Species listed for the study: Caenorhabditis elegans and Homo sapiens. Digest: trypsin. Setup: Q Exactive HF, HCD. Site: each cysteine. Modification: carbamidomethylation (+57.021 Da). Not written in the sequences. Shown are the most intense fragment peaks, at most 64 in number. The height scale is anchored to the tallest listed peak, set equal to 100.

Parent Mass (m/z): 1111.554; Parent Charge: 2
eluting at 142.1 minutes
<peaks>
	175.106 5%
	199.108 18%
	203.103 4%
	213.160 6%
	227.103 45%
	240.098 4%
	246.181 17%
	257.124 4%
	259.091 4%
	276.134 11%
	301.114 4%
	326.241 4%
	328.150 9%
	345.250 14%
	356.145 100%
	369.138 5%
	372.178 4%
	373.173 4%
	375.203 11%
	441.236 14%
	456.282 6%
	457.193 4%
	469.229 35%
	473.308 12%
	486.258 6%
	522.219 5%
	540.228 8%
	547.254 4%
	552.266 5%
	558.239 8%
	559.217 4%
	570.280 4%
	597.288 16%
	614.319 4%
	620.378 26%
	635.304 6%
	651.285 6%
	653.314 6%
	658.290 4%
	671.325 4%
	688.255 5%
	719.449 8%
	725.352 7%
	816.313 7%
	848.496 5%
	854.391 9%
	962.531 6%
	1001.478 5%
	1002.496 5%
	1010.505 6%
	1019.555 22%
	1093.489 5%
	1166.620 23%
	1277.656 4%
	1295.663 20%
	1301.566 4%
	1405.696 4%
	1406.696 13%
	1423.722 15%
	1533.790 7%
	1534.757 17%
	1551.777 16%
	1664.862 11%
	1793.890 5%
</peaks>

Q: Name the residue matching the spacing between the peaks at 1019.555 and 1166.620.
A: Difference 147.065, in line with phenylalanine (F) (residue mass 147.068).

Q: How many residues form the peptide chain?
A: It contains 19 residues.

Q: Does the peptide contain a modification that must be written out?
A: No modifications to list.

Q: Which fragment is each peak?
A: 246.181 y2 +VK | 345.250 y3 +V | 473.308 y4 +Q | 620.378 y5 +F | 719.449 y6 +V | 962.531 y8 +NE | 1019.555 y9 +G | 1166.620 y10 +F | 1295.663 y11 +E | 1423.722 y12 +Q | 1551.777 y13 +Q | 1664.862 y14 +I | 1010.505 y17++ +PEE | 203.103 b2 +TT | 558.239 b5 +PEE | 671.325 b6 +I | 456.282 y4-NH3 | 1277.656 y11-H2O | 1406.696 y12-NH3 | 1534.757 y13-NH3 | 540.228 b5-H2O | 653.314 b6-H2O | 175.106 a2 | 199.108 internal-TP | 227.103 internal-PE | 257.124 internal-QQ | 259.091 internal-EE | 276.134 internal-FQ | 301.114 internal-GNE | 328.150 internal-TPE | 356.145 internal-PEE | 372.178 internal-EEI | 375.203 internal-VFQ | 457.193 internal-TPEE | 469.229 internal-PEEI | 597.288 internal-PEEIQ

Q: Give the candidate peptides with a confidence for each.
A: TTPEEIQQEFGNEVFQVVK
Confidence in the match: confident

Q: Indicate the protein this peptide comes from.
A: Guanosine-3',5'-bis(diphosphate) 3'-pyrophosphohydrolase MESH1 (CELE_ZK909.3, O18307, Caenorhabditis elegans), residues 121 to 139.

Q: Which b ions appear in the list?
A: b2, b5 and b6.

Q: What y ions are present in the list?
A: y2, y3, y4, y5, y6, y8, y9, y10, y11, y12, y13, y14 and y17.